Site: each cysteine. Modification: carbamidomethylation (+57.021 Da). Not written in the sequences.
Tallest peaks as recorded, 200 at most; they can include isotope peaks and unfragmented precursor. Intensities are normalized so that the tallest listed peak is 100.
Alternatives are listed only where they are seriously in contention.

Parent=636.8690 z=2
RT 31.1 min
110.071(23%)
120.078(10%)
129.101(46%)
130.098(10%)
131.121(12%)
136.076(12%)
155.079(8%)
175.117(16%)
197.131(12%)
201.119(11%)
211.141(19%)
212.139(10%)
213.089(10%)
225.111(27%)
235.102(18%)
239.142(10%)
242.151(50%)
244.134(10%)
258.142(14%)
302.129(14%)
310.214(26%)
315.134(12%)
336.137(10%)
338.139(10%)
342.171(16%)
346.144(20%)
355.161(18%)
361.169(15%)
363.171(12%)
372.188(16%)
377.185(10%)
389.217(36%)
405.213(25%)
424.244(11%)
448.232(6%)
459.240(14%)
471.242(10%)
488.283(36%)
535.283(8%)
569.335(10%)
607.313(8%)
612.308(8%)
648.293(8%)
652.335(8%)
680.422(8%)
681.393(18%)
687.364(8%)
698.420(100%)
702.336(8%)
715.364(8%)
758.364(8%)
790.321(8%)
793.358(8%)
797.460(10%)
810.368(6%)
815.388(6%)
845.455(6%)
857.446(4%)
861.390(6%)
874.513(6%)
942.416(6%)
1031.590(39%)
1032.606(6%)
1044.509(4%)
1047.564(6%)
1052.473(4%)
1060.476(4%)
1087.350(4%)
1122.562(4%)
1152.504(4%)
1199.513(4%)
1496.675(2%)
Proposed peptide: LQYAVPIVNQK, probability 0.99
Theoretical neutral mass: 1271.7238 Da; Precursor error: -0.3 ppm; Bond coverage: 5 of 10; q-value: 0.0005; From protein: Kinesin family member 13B (KIF13B, A0A5F9CWK6); Position in protein: 820-830; Species: Oryctolagus cuniculus; Order not shown by the fragments: L1-Q2, A4-V5, P6-I7, N9-K11
Explained peaks: 129.101 = y1-H2O, 136.076 = imm(Y), 242.151 = b2, 258.142 = y2-NH3, 310.214 = int(VPI), 372.188 = y3-NH3, 389.217 = y3, 405.213 = b3, 488.283 = y4, 681.393 = y6-NH3, 698.420 = y6, 1031.590 = y9

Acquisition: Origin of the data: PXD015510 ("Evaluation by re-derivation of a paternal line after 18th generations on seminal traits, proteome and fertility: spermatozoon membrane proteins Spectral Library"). Sample species: Oryctolagus cuniculus cuniculus. The study asks whether 18 generations of selection for daily growth in a paternal rabbit line changed seminal traits, seminal plasma and sperm proteome, and fertility, comparing two groups re-derived from vitrified embryos. This dataset is the spectral library for spermatozoon membrane proteins, built from a pool of all membrane samples. Experimental condition: strain: paternal line R; material: spermatozoa. Digestion enzyme: trypsin. What were the spectra measured on? TripleTOF 5600.